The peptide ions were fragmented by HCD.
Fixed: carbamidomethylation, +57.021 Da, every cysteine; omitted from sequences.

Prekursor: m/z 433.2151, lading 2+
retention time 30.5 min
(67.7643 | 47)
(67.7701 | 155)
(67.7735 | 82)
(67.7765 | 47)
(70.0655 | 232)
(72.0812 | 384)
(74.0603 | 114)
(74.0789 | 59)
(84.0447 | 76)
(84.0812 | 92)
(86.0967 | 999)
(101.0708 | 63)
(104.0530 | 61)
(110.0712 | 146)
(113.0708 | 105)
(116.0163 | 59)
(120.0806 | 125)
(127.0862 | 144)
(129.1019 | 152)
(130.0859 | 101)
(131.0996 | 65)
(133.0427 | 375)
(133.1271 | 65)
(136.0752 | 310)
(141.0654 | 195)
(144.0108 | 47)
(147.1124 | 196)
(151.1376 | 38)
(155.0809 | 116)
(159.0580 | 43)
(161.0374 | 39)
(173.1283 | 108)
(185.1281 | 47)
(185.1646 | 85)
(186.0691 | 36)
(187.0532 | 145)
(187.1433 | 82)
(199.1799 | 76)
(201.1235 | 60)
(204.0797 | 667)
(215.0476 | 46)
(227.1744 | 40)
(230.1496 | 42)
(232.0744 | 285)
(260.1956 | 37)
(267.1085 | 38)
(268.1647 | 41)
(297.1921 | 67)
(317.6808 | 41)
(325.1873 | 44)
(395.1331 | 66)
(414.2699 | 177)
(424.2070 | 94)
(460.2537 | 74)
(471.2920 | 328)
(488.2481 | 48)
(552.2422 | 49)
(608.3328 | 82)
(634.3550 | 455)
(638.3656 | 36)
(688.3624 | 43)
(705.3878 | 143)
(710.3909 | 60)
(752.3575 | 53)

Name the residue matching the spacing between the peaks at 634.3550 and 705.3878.
The spacing comes out at 71.0328. That corresponds to alanine (A), residue mass 71.0371.

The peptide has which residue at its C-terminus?
Lysine, i.e. K.

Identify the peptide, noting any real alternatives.
CAYGPGLK (prob. 0.99)

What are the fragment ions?
Imm-P 70.07
Imm-K-NH3 84.08
Imm-L/I 86.10
GP-CO internal 127.09
y1-H2O 129.10
y1-NH3 130.09
a1 133.04
Imm-Y 136.08
y1 147.11
GP internal 155.08
a2 204.08
b2 232.07
y2 260.20
PGL internal 268.16
y6²⁺ 317.68
GPGL internal 325.19
b3 395.13
y4 414.27
prec-H2O²⁺ 424.21
y5 471.29
y6 634.36
y7-NH3 688.36
y7 705.39